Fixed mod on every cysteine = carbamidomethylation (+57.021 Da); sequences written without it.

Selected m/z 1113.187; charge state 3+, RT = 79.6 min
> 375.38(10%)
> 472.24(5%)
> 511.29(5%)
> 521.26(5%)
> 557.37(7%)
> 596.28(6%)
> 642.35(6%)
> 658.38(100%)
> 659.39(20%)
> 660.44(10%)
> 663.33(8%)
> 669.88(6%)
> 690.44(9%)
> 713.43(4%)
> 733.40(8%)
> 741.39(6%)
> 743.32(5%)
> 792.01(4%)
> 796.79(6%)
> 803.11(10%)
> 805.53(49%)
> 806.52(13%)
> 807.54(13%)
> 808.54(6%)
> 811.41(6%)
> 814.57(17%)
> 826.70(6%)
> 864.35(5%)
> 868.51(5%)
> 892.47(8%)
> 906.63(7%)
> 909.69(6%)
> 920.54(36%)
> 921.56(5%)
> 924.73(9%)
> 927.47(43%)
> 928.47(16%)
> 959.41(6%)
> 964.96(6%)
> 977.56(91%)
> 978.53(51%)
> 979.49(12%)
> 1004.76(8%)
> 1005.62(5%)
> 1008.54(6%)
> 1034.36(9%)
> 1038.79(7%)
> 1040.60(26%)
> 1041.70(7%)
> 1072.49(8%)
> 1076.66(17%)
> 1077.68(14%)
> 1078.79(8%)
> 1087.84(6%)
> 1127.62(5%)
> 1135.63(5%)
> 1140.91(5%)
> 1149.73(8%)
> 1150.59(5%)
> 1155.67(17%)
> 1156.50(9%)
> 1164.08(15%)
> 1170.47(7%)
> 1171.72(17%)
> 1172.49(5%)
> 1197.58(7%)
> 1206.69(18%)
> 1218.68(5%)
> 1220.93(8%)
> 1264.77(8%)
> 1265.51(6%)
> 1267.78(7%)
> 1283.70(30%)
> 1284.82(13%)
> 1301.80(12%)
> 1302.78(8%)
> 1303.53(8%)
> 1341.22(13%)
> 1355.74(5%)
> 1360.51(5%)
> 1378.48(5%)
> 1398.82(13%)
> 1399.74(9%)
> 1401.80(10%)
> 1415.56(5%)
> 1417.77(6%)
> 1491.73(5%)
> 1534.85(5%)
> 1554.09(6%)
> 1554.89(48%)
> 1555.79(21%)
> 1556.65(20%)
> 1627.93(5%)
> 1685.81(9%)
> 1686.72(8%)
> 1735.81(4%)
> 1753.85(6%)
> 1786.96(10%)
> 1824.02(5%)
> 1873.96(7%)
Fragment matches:
- 375.38: y3
- 557.37: b6
- 658.38: y6
- 659.39: y6 M+1
- 743.32: b8
- 805.53: y7
- 806.52: y7 M+1
- 814.57: b9
- 892.47: y17^2+
- 920.54: y8
- 921.56: y8 M+1
- 927.47: b10
- 928.47: b10 M+1
- 977.56: y9
- 978.53: y9 M+1
- 1040.60: b11
- 1041.70: b11 M+1
- 1076.66: y10
- 1077.68: y10 M+1
- 1127.62: a12
- 1149.73: y23^2+
- 1155.67: b12
- 1156.50: b12 M+1
- 1264.77: y12
- 1283.70: b14
- 1284.82: b14 M+1
- 1355.74: y27^2+
- 1398.82: b15
- 1399.74: b15 M+1
- 1417.77: b30^2+
- 1534.85: y15-17
- 1554.89: b17
- 1555.79: b17 M+1
- 1685.81: b18
- 1686.72: b18 M+1
- 1786.96: b19
- 1873.96: b20
Plausible peptides: {"AEAADVAN(deam)AILDGADGVMTSAETSVGDFPGETVR": "95%"}
Modifications: deamidation on N8
Calculated monoisotopic mass: 3336.5304 Da
Share of listed intensity explained: 62%
Cleavages seen: 21 of 33
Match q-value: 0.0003
Precursor neutral mass: 3336.539 Da
Stretches of unproven order: A1-V6, G13-A14, G16-V17, A21-E22, T23-S24, P29-G30, T32-R34

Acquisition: Sample from Cutibacterium granulosum DSM 20700. Proteolytic enzyme: trypsin. Run on Orbitrap Fusion Lumos, fragmented with CID. Expect fragment mass errors of up to 0.5 m/z.